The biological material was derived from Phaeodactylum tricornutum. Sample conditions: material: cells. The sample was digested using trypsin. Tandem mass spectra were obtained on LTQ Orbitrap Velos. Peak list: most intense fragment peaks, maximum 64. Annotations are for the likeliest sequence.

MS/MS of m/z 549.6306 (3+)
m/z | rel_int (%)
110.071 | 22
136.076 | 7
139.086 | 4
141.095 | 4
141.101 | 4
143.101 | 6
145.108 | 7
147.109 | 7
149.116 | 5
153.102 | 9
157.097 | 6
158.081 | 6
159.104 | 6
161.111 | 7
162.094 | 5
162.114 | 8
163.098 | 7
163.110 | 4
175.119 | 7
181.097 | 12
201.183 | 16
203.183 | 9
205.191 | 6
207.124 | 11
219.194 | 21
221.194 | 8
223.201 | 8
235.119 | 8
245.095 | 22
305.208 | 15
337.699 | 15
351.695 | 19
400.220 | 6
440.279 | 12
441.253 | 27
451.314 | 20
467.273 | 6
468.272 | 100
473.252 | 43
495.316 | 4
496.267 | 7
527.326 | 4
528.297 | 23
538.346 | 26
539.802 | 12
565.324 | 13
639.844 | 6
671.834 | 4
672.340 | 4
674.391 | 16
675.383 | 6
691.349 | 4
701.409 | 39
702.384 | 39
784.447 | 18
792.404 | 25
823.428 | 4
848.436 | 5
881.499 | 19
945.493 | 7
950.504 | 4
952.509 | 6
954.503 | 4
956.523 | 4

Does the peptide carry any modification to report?
Yes. Reportable: an iTRAQ 8-plex tag on the N-terminus, oxidation on M5 and an iTRAQ 8-plex tag on K8.

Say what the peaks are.
immonium H = 110.071; immonium Y = 136.076; int(PH-CO) = 207.124; int(PH) = 235.119; int(PM(+15.99)) = 245.095; intact tag = 305.208; b3++ = 351.695; b4++ = 400.220; a1 = 440.279; y5-CH4SO++ = 441.253; y1 = 451.314; b1 = 468.272; y5++ = 473.252; precursor-CH4SO+++ = 528.297; y2 = 538.346; b2 = 565.324; a3 = 674.391; y3 = 701.409; b3 = 702.384; y4-CH4SO = 784.447; y4 = 848.436; y5-CH4SO = 881.499; y5 = 945.493

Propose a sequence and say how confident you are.
(+304.21)-YPHPM(+15.99)YSK(+304.21)
Confidence in the match: 99%

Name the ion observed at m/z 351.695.
The ion b3++ gives the peak at m/z 351.695; it corresponds to the first 3 residues (YPH), charge 2+.

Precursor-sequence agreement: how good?
A theoretical m/z of 549.6322 puts the error at -2.9 ppm.